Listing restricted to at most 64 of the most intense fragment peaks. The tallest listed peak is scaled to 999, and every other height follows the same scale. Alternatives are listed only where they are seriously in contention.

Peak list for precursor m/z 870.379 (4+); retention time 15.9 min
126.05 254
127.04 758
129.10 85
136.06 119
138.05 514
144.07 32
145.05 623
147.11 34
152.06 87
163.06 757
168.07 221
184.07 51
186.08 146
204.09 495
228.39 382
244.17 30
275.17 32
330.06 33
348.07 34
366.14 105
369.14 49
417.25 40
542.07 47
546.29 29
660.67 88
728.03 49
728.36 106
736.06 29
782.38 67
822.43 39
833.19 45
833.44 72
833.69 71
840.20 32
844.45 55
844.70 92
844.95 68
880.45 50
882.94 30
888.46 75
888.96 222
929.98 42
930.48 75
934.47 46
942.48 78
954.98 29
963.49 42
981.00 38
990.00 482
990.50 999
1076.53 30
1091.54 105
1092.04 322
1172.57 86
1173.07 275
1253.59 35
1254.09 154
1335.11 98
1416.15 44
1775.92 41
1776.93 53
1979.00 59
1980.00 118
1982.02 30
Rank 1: SKGN(HexNAc2Hex8)VSKAEDTIEAAQK, 0.90
Elemental formula: C137H232N24O79; Monoisotopic mass: 3477.4874 Da; Intensity explained: 43%; Bond coverage: 5 of 16; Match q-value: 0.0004; Precursor neutral mass: 3477.487 Da; Order not shown by the fragments: K2-I12
Annotated peaks: y1-18 129.10; oxonium HexNAc fragment 138.05; oxonium HexNAc fragment 144.07; y1 147.11; oxonium HexNAc-2H2O 168.07; oxonium HexNAc-H2O 186.08; oxonium HexNAc 204.09; y2 275.17; oxonium HexHexNAc 366.14; y4 417.25; y5 546.29; Y2^3+ 728.03; Y2^3+ isotope 728.36; y16^2+ 844.95; Y0^2+ 888.46; Y1^2+ 990.00; Y1^2+ isotope 990.50; Y2^2+ 1091.54; Y3^2+ 1172.57; Y4^2+ 1253.59; Y0 1775.92; Y0 isotope 1776.93; Y1 1979.00; Y1 isotope 1980.00

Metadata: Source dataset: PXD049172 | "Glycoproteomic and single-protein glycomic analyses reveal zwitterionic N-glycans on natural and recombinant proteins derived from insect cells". Species in the dataset: Spodoptera frugiperda and Trichoplusia ni. Sample conditions: strain: Sf9; material: whole cell lysate; medium: IPL-41 medium without additives; time: 4 days; extract: tryptic glycopeptides, IP-HILIC enriched; fraction: IP-HILIC fraction 39. Enzymatic digestion was performed using trypsin. Measured on Orbitrap Exploris 480.